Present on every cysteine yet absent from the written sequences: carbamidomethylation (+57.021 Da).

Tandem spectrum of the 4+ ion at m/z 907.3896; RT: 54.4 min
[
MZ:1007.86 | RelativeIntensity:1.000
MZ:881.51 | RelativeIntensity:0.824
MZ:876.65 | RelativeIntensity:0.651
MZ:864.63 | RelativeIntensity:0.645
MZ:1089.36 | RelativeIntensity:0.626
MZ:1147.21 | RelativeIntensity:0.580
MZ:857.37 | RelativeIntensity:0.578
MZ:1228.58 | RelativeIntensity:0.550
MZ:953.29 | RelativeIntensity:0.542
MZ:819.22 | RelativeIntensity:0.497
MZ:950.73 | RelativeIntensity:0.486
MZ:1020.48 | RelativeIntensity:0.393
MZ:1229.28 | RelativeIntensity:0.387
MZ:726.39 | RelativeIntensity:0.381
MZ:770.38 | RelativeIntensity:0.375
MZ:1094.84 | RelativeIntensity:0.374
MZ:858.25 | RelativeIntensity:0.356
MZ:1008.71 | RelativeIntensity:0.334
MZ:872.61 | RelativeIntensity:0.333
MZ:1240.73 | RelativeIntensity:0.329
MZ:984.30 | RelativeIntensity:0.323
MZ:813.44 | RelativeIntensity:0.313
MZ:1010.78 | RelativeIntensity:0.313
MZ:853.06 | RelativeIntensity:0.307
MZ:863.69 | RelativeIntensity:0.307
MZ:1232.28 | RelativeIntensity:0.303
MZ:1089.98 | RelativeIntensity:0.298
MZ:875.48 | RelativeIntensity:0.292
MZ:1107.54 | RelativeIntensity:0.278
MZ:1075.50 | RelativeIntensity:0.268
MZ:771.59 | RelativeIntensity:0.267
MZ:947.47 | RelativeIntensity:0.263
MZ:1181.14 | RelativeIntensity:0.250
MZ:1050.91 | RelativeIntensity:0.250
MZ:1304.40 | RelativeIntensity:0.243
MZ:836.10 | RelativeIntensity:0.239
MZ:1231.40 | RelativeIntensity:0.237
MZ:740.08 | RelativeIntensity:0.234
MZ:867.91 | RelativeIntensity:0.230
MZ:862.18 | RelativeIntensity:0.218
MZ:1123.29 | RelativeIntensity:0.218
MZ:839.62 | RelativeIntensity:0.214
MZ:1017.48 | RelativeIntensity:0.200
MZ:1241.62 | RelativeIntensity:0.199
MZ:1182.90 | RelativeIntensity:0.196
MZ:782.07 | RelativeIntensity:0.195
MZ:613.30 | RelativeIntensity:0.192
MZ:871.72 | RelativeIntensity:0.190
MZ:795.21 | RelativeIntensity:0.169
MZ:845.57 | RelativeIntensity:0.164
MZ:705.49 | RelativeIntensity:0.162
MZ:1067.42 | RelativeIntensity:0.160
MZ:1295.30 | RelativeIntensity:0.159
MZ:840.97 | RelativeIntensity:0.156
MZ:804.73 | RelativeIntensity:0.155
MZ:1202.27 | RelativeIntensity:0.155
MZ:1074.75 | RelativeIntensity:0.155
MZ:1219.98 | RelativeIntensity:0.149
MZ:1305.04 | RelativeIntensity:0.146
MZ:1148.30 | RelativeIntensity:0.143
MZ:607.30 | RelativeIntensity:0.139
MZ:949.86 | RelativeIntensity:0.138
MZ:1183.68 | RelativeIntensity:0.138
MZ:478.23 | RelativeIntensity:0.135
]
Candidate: RLLDDISNGYDDTEDGGHTLGDCSYSYETTEK
Conf.: very strong
Molecular formula: C150H224N40O63S
Monoisotopic mass: 3625.5275 Da
Bond coverage: 15 of 31
Residues whose order the peaks leave open: R1-D5, N8-Y10, D12-T13, D15-L20, D22-C23, T29-K32
Fragment ions: {"857.37": "y_7+", "953.29": "y_17++ or b_26+++", "1020.48": "y_8+", "726.39": "b_6+", "770.38": "y_6+", "1094.84": "b_20++", "858.25": "y_7+ 13C", "1240.73": "y_22++", "813.44": "b_7+", "1010.78": "y_18++", "1107.54": "y_9+", "740.08": "b_13++", "1123.29": "b_21++", "1182.90": "y_21++", "613.30": "b_5+", "840.97": "b_23+++", "607.30": "y_5+", "478.23": "y_4+"}

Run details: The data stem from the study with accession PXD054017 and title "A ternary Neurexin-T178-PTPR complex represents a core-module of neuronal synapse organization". Species in the dataset: Mus musculus and Rattus norvegicus. Recorded for this sample: material: brain membrane fraction; treatment: affinity purification with anti-GBRG2; method: Orbitrap Elite, CID top10. Proteins were cut into peptides with trypsin. Fragment tolerance: 0.5 m/z.